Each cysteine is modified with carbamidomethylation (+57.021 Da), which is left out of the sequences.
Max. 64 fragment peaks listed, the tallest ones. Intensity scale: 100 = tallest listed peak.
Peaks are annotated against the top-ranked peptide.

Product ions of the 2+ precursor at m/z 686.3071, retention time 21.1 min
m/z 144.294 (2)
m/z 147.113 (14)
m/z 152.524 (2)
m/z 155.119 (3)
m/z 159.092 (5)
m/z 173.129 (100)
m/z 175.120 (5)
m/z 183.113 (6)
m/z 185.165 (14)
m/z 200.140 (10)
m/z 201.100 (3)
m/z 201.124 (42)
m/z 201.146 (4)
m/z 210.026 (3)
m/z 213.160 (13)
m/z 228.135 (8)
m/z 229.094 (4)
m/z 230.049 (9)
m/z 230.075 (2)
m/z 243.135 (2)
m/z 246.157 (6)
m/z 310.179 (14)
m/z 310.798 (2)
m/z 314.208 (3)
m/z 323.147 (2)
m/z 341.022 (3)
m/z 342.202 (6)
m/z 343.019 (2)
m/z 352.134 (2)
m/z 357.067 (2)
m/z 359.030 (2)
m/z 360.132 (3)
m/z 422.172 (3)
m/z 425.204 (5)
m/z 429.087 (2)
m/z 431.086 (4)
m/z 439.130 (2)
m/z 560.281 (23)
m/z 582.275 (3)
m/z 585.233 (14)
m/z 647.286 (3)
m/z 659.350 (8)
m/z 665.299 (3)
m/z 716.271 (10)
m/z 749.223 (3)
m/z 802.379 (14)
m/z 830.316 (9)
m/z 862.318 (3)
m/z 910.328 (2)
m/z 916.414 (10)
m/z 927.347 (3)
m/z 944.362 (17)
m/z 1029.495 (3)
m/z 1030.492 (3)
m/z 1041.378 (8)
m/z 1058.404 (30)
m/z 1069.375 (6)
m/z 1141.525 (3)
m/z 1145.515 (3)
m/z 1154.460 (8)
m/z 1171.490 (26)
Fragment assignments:
y1	147.11
y2	310.18
y3	425.20
y4	585.23
y5	716.27
y6	830.32
y7	944.36
y8	1058.40
y9	1171.49
b2	201.12
b3	314.21
y8-NH3	1041.38
y9-NH3	1154.46
b2-H2O	183.11
a2	173.13
internal VL-CO	185.17
internal LN-CO	200.14
internal NN-CO	201.10
internal VL	213.16
internal LN	228.14
internal NN	229.09
internal NNM	360.13
internal CDY	439.13
Call: TVLNNNMCDYK
Match confidence: 99%
Chemical formula: C56H90N16O20S2; Error: +2.8 ppm; Intensity explained: 69%; Cleavages seen: 9 of 10; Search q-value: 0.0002; Neutral mass: 1370.600 Da

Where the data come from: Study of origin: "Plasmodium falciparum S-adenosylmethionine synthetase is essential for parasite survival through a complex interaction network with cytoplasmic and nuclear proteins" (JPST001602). Experimental condition: organism: Plasmodium falciparum; strain: NF54; extract: streptavidin pull-down of biotinylated proteins; method: nanoLC-MS/MS Orbitrap Exploris 480 DDA positive mode. Digestion protease: trypsin. Peptide fragmentation: HCD.